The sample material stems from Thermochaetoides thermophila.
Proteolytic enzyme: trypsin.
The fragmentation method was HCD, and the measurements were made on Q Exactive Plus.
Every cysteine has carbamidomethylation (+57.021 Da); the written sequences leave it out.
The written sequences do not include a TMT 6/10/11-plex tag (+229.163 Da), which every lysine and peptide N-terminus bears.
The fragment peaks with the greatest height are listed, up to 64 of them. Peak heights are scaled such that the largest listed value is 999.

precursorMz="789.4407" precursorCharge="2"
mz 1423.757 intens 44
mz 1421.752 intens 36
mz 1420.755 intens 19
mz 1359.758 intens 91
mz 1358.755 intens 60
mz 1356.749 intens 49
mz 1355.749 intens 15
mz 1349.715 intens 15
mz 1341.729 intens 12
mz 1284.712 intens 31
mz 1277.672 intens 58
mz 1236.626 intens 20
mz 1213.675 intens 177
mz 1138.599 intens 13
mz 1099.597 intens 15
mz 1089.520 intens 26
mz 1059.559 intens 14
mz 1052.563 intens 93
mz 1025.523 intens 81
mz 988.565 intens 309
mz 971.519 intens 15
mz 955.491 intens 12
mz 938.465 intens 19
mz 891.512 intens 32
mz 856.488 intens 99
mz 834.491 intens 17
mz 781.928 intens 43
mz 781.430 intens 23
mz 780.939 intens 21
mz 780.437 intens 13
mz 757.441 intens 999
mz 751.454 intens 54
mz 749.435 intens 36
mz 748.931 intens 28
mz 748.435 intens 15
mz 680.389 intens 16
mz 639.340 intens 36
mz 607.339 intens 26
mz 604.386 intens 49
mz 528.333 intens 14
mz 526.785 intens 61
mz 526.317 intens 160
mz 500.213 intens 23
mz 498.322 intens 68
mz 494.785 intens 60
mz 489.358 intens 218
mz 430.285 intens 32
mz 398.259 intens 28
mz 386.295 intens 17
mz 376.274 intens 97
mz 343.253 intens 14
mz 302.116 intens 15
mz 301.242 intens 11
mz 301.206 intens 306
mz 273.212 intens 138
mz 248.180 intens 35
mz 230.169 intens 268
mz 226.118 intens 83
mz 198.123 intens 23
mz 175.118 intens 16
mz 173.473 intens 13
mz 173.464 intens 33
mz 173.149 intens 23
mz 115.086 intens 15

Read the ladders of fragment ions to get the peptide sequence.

The precursor, m/z 789.4407 with charge state 2+, has neutral mass 1576.867 Da.

y ladder as read from the C-terminus, with water plus a proton (19.018) as the base:
y1 376.274: +357.256 = K(+229.16)
y2 489.358: +113.084 = L/I
y3 604.386: +115.028 = D
y4 751.454: +147.068 = F
y 1052.563: +301.109 = possibly D + W
y 1277.672: +225.109 = possibly P + Q
Remaining mass between the last y ion and MH+: 300.20 = A with the terminal +229.16

Stepping through the b ions from the N-terminus, beginning from a proton (1.007):
b1 301.206: +300.199 = A with the terminal +229.16
b2 398.259: +97.053 = P
b3 526.317: +128.058 = Q
b5 680.389: +154.072 = possibly G + P
b 1089.520: +409.131 = a gap (residues unknown)
Between the last b ion and the whole peptide (MH+ - H2O): 470.34 = possibly K(+229.16) + L/I

Given the precursor mass, the b ion at 680.389 and the y ion at 751.454 break bonds that are 147.04 apart: M(+15.99)

What the steps support is APQ<154.072>M(ox)FDLK; they leave the rest open. Mass does not tell L from I, so L stands for either.

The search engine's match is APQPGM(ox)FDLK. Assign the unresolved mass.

154.072: PG, 154.074 by calculation
Total: 1576.869 Da calculated, 1576.867 Da from the precursor.

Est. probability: 0.99
Peak assignments: intact tag (230.17) | a1 (273.21) | b1 (301.21) | int PGM(ox) (302.12) | y1 (376.27) | b2 (398.26) | y2 (489.36) | y7-CH4SO^2 (494.79) | a3 (498.32) | b3 (526.32) | y7^2 (526.79) | y3 (604.39) | y9-CH4SO^2 (607.34) | y9^2 (639.34) | b5 (680.39) | y4 (751.45) | prec-CH4SO^2 (757.44) | prec-H2O^2 (780.44) | prec-H2O^2 iso1 (780.94) | y5-CH4SO (834.49) | y6-CH4SO (891.51) | y7-CH4SO (988.57) | b8-CH4SO (1025.52) | y7 (1052.56) | b8 (1089.52) | b9-CH4SO (1138.60) | y9-CH4SO (1213.68) | y9 (1277.67)